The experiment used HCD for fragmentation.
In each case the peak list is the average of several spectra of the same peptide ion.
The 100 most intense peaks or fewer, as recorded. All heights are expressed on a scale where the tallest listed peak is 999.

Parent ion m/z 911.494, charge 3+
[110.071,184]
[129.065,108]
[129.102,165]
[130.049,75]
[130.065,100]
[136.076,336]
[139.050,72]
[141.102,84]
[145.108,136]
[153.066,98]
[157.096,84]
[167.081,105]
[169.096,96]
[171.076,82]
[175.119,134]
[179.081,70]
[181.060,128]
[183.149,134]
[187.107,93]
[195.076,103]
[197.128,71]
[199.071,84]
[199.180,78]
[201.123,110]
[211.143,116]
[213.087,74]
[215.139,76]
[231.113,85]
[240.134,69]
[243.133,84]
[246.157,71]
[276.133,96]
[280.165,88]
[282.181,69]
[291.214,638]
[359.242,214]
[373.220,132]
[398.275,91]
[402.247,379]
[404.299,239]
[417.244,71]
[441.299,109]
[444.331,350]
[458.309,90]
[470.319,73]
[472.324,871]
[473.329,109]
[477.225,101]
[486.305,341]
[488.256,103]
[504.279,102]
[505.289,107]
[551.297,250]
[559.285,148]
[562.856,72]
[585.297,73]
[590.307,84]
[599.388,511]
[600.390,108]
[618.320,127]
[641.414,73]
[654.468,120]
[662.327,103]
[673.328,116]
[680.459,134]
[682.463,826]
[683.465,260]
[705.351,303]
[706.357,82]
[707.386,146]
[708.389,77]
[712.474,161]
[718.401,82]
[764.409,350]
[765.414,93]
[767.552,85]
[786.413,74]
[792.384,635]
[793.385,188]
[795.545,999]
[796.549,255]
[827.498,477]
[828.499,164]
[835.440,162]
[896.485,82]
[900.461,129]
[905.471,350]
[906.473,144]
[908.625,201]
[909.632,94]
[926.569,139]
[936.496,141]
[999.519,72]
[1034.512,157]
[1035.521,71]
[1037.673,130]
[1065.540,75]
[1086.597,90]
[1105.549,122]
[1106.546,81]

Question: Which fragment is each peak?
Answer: [(175.119, "y1"), (417.244, "y3"), (504.279, "y4"), (618.320, "y5"), (705.351, "y6"), (792.384, "y7"), (905.471, "y8"), (1034.512, "y9"), (1105.549, "y10"), (246.157, "b1"), (359.242, "b2"), (472.324, "b3"), (682.463, "b5"), (795.545, "b6"), (908.625, "b7"), (1037.673, "b8"), (444.331, "a3"), (654.468, "a5"), (767.552, "a6"), (145.108, "tag ion"), (473.329, "b3 isotope"), (683.465, "b5 isotope"), (706.357, "y6 isotope"), (793.385, "y7 isotope"), (796.549, "b6 isotope"), (906.473, "y8 isotope"), (909.632, "b7 isotope"), (1035.521, "y9 isotope"), (1106.546, "y10 isotope")]

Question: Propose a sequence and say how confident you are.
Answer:
1. [iTRAQ4plex]-TLLPLLLESSTESVAEISSNSLER, confident, 99%

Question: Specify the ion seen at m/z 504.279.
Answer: m/z: 504.279 | Ion: y4 | Description: the last 4 residues (SLER), charge 1+

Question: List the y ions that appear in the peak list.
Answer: y1, y3, y4, y5, y6, y7, y8, y9 and y10.